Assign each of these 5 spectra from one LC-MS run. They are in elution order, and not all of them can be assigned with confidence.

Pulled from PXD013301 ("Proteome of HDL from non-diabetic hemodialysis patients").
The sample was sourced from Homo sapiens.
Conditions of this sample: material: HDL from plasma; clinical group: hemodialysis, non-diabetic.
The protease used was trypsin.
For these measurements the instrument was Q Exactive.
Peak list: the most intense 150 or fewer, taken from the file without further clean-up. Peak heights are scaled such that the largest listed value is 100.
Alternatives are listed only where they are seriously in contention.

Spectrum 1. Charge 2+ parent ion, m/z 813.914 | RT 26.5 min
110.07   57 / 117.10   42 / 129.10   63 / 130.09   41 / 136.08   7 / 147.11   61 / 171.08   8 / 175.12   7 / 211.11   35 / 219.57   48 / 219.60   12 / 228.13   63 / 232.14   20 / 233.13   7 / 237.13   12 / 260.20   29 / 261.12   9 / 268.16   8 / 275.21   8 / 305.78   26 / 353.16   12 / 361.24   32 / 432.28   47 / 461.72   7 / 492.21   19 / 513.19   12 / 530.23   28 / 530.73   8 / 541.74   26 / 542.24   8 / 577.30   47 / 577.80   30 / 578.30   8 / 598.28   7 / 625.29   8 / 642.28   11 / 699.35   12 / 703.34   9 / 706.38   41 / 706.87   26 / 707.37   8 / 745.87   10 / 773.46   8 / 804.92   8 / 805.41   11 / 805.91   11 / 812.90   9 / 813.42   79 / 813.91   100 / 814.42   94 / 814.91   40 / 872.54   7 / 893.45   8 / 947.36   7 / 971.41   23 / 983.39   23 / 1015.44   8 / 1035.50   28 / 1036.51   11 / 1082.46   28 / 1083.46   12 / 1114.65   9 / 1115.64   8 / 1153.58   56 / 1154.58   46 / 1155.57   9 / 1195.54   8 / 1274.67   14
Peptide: [+57.0215]-GTHC[+57.0215]NQVEVIATLK (confidence 0.35); alternatively GTH[+57.0215]C[+57.0215]NQVEVIATLK (confidence 0.20)
The doubt is over which residue is modified.
Precursor neutral mass: 1625.813 Da
Peak assignments, taking the likeliest candidate: 110.07 (Imm-H) | 129.10 (y1-H2O) | 130.09 (y1-NH3) | 147.11 (y1) | 228.13 (internal QV) | 260.20 (y2) | 353.16 (b3) | 361.24 (y3) | 432.28 (y4) | 492.21 (b8 2+) | 513.19 (b4) | 541.74 (b9 2+) | 542.24 (b9 2+ iso1) | 598.28 (b10 2+) | 625.29 (b11-NH3 2+) | 706.38 (y12 2+) | 773.46 (y7) | 804.92 (p-H2O 2+) | 805.41 (p-NH3 2+) | 805.91 (p-NH3 2+ iso1) | 813.91 (p 2+) | 814.42 (p 2+ iso1) | 872.54 (y8) | 983.39 (b8) | 1082.46 (b9) | 1114.65 (y10) | 1195.54 (b10) | 1274.67 (y11)

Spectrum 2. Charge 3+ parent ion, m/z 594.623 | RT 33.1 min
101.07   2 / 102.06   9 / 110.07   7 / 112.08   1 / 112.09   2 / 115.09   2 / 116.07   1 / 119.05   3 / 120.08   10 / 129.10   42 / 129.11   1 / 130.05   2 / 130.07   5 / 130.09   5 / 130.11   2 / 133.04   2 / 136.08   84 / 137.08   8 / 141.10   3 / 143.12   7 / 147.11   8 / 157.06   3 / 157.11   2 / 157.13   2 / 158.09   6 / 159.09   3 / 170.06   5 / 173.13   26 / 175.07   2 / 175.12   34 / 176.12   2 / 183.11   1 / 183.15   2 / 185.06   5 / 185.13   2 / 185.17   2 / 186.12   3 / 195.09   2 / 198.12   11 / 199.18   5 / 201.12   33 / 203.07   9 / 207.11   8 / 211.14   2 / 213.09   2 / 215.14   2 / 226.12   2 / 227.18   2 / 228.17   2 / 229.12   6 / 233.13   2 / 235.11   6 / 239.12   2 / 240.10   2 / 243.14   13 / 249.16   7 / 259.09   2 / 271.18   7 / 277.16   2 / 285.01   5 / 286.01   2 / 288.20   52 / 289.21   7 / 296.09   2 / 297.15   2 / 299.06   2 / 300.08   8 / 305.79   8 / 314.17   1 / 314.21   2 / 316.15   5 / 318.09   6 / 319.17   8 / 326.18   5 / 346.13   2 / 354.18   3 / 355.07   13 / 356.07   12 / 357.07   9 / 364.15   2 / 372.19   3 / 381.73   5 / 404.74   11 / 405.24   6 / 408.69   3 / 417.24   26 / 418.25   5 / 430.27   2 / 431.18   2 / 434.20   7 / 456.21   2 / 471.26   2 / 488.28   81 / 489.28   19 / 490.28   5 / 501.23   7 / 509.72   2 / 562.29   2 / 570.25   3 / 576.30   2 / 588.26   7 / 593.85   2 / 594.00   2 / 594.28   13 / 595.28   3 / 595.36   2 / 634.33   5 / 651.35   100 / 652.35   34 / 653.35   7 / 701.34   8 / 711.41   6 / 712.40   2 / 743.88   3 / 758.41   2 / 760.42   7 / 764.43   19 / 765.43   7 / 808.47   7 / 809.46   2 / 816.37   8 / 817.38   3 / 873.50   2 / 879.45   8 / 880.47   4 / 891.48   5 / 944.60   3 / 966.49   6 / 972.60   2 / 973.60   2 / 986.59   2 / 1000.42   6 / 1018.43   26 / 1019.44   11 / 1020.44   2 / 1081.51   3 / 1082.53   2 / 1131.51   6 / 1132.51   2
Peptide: [+57.0215]-GKEESLDSDLYAELR (confidence 0.55); alternatively GK[+57.0215]EESLDSDLYAELR (confidence 0.20)
The doubt is over which residue is modified.
Precursor neutral mass: 1780.847 Da
Peak assignments, taking the likeliest candidate: 102.06 (Imm-E) | 112.09 (Imm-R-NH3) | 129.11 (Imm-R) | 136.08 (Imm-Y) | 137.08 (Imm-Y iso1) | 157.11 (y1-H2O) | 158.09 (y1-NH3) | 173.13 (internal SL-CO) | 175.07 (internal DS-CO) | 175.12 (y1) | 176.12 (y1 iso1) | 183.11 (internal SL-H2O) | 185.06 (internal DS-H2O) | 201.12 (internal SL) | 203.07 (internal DS) | 207.11 (internal YA-CO) | 226.12 (b2-NH3) | 229.12 (internal LD) | 235.11 (internal YA) | 243.14 (b2) | 249.16 (internal LY-CO) | 259.09 (internal EE) | 271.18 (y2-NH3) | 277.16 (internal LY) | 288.20 (y2) | 289.21 (y2 iso1) | 300.08 (internal DSD-H2O) | 314.17 (internal AEL) | 316.15 (internal SLD) | 318.09 (internal DSD) | 326.18 (y5 2+) | 354.18 (b3-H2O) | 364.15 (internal YAE) | 372.19 (b3) | 408.69 (b7 2+) | 417.24 (y3) | 418.25 (y3 iso1) | 431.18 (internal LDSD) | 471.26 (y4-NH3) | 488.28 (y4) | 489.28 (y4 iso1) | 490.28 (y4 iso2) | 501.23 (b4) | 509.72 (b9 2+) | 570.25 (b5-H2O) | 588.26 (b5) | 634.33 (y5-NH3) | 651.35 (y5) | 652.35 (y5 iso1) | 653.35 (y5 iso2) | 701.34 (b6) | 764.43 (y6) | 765.43 (y6 iso1) | 816.37 (b7) | 879.45 (y7) | 966.49 (y8) | 1000.42 (b9-H2O) | 1018.43 (b9) | 1019.44 (b9 iso1) | 1020.44 (b9 iso2) | 1081.51 (y9) | 1131.51 (b10) | 1132.51 (b10 iso1)

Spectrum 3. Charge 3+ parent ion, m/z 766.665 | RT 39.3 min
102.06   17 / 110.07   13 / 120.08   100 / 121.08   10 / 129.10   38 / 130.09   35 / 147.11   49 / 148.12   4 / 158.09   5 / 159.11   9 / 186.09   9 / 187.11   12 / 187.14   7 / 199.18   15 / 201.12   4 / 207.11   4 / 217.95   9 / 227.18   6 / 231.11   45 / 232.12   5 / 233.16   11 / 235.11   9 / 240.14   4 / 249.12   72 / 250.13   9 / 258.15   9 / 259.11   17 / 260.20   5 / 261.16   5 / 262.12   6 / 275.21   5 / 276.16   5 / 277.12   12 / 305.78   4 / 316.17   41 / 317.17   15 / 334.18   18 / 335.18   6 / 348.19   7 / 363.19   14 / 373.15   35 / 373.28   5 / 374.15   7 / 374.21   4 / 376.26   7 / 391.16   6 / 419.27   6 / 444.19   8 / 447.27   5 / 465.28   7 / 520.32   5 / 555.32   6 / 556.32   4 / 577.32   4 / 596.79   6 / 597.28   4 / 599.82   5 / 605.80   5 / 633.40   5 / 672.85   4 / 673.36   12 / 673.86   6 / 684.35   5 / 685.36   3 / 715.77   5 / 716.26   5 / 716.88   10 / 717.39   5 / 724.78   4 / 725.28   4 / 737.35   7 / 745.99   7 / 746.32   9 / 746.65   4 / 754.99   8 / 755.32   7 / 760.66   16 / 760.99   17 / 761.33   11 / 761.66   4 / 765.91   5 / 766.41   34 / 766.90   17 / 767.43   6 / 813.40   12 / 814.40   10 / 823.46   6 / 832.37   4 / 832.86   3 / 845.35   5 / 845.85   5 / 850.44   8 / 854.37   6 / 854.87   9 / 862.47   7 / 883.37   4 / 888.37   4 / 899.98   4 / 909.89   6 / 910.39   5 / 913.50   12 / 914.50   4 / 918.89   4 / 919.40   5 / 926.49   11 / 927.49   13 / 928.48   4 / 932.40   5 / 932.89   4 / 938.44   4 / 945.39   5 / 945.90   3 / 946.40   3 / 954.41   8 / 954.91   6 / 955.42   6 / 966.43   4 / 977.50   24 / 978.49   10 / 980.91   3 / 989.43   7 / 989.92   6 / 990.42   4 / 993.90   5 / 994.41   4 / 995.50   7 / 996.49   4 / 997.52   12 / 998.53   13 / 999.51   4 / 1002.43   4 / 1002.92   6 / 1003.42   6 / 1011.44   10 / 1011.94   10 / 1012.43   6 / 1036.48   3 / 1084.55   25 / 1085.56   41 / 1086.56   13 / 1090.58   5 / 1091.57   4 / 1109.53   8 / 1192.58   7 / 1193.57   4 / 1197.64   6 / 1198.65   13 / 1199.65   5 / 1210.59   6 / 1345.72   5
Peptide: EFNAETFTFHADIC[+57.0215]TLSEK, carrying a potassium ion in place of a proton (+37.956 Da) at an undetermined site (confidence 0.90)
From protein: Albumin (ALB, P02768)
Precursor neutral mass: 2296.973 Da
Peak assignments: 102.06 (a1) | 110.07 (Imm-H) | 120.08 (Imm-F) | 121.08 (Imm-F iso1) | 129.10 (y1-H2O) | 130.09 (y1-NH3) | 147.11 (y1) | 148.12 (y1 iso1) | 201.12 (internal LS) | 249.12 (a2) | 250.13 (a2 iso1) | 258.15 (y2-H2O) | 259.11 (b2-H2O) | 262.12 (internal FN) | 276.16 (y2) | 277.12 (b2) | 363.19 (y3) | 373.15 (b3-H2O) | 391.16 (b3) | 444.19 (b4-H2O) | 577.32 (y5) | 715.77 (b12-H2O 2+) | 716.26 (b12-NH3 2+) | 724.78 (b12 2+) | 725.28 (b12 2+ iso1) | 737.35 (y6) | 760.66 (p-H2O 3+) | 760.99 (p-H2O 3+ iso1) | 761.33 (p-H2O 3+ iso2) | 761.66 (p-H2O 3+ iso3) | 845.35 (y14-H2O 2+) | 845.85 (y14-H2O 2+ iso1) | 850.44 (y7) | 854.37 (y14 2+) | 854.87 (y14 2+ iso1) | 909.89 (y15-H2O 2+) | 910.39 (y15-H2O 2+ iso1) | 918.89 (y15 2+) | 919.40 (y15 2+ iso1) | 945.39 (y16-H2O 2+) | 945.90 (y16-H2O 2+ iso1) | 946.40 (y16-H2O 2+ iso2) | 954.41 (y16 2+) | 954.91 (y16 2+ iso1) | 955.42 (y16 2+ iso2) | 1002.43 (y17-H2O 2+) | 1002.92 (b17-H2O 2+) | 1003.42 (b17-H2O 2+ iso1) | 1011.44 (y17 2+) | 1011.94 (y17 2+ iso1)

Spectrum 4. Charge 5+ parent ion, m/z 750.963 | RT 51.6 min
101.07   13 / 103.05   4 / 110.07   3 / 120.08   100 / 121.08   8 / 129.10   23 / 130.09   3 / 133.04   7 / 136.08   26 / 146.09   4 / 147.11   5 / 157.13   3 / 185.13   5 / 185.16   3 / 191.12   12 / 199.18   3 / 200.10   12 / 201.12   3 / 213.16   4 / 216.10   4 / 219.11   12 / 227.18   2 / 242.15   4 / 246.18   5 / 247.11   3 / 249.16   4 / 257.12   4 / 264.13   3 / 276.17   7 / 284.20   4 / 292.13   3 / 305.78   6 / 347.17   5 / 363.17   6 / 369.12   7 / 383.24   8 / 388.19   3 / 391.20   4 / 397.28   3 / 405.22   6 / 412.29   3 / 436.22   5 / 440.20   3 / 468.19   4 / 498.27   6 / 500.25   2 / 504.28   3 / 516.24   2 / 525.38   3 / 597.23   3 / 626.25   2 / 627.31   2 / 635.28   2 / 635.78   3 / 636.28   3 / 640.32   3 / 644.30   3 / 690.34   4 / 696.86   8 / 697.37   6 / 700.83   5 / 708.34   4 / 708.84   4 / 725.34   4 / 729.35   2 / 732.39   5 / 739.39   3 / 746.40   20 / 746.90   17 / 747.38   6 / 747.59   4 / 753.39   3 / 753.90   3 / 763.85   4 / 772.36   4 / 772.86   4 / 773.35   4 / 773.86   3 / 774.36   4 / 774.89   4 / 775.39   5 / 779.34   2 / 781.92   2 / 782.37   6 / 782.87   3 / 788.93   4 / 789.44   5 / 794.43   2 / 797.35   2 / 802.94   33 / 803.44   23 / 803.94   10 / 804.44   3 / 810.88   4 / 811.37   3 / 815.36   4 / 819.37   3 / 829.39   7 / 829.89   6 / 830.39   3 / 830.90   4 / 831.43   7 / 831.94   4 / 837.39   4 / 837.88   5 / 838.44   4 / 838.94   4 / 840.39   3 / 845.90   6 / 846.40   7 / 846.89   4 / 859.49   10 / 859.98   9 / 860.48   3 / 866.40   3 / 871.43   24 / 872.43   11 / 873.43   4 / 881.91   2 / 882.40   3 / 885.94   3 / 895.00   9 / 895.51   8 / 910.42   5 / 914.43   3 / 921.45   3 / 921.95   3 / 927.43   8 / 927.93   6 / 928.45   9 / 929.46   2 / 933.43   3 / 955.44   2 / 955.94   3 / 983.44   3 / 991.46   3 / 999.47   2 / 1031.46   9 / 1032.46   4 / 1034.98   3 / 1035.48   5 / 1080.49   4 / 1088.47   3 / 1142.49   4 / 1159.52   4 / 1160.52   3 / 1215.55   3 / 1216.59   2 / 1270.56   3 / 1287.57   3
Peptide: unidentified
Precursor neutral mass: 3749.779 Da

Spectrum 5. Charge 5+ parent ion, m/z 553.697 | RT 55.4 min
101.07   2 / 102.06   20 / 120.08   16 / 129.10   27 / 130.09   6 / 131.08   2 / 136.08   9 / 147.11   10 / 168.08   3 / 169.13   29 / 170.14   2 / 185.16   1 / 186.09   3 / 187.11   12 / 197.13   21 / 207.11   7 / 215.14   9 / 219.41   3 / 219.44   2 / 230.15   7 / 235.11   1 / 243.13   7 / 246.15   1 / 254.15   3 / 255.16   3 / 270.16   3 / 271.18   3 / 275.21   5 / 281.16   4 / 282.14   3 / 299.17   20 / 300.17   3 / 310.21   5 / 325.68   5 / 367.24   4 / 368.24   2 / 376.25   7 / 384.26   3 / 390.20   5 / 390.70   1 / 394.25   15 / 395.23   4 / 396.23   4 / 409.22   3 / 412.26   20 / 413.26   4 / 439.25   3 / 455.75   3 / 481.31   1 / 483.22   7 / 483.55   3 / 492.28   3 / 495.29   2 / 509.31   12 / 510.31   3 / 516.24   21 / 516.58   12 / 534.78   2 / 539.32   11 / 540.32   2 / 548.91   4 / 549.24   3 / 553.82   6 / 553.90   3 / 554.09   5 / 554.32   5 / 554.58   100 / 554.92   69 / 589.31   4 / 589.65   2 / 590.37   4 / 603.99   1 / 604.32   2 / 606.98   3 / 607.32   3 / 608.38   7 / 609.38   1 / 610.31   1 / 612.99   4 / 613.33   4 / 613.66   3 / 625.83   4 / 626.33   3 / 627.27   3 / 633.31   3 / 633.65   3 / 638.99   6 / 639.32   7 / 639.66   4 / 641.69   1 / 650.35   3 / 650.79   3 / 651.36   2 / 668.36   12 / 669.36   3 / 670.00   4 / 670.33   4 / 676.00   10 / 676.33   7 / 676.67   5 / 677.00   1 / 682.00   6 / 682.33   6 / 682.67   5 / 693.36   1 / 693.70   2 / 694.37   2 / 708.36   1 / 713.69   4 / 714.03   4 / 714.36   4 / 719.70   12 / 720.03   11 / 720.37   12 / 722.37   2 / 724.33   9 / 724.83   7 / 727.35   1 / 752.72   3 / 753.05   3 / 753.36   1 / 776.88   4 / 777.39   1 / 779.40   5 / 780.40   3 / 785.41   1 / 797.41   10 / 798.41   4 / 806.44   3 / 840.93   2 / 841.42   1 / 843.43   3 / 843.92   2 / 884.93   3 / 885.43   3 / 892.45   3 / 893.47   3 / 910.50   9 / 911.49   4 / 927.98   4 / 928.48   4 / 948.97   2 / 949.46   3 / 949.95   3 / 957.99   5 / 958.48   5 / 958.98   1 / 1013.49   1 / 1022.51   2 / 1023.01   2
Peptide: no reliable match
Precursor neutral mass: 2763.449 Da